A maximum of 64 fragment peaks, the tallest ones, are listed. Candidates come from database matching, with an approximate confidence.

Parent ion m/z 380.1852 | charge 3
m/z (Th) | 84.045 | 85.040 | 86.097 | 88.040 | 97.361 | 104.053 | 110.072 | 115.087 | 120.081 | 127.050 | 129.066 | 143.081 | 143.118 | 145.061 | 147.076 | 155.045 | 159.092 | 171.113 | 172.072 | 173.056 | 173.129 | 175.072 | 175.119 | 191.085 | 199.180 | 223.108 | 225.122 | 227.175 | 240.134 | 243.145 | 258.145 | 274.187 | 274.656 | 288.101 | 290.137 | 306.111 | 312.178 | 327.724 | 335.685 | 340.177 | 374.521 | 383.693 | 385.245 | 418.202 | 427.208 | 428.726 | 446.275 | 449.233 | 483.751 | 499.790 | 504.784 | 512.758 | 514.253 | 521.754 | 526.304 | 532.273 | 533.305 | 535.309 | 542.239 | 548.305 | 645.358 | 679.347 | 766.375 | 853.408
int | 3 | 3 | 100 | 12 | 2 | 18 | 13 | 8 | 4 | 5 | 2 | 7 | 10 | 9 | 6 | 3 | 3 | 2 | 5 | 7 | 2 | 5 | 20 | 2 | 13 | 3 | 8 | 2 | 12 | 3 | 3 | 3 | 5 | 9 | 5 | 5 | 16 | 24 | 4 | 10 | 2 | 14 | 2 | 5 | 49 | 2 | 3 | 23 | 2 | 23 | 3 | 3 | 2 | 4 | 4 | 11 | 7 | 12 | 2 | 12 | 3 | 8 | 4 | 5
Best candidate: DGISSMVHHR, 99%
Precursor mass error: -1.0 ppm
Intensity explained: 66%
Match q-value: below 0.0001
Species: Paracoccus denitrificans
Annotated peaks: 86.097: imm L/I | 88.040: a(1)+ | 104.053: imm M | 110.072: imm H | 143.118: int. GI-CO | 145.061: a(2)+ | 147.076: int. SS-CO | 155.045: b(2)-H2O+ | 171.113: int. GI | 173.056: b(2)+ | 175.072: int. SS | 175.119: y(1)+ | 225.122: y(3)++ | 258.145: a(3)+ | 274.656: y(4)++ | 288.101: int. SSM-H2O | 306.111: int. SSM | 312.178: y(2)+ | 340.177: y(5)++ | 383.693: y(6)++ | 418.202: y(7)-H2O++ | 427.208: y(7)++ | 449.233: y(3)+ | 483.751: y(8)++ | 548.305: y(4)+ | 679.347: y(5)+ | 766.375: y(6)+ | 853.408: y(7)+

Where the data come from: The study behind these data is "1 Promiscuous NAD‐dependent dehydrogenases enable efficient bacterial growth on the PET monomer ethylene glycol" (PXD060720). This sample is of Paracoccus denitrificans SD1 origin. The sample: material: cells. Protein cleavage by trypsin. Recorded with HCD fragmentation (instrument: Orbitrap Exploris 480).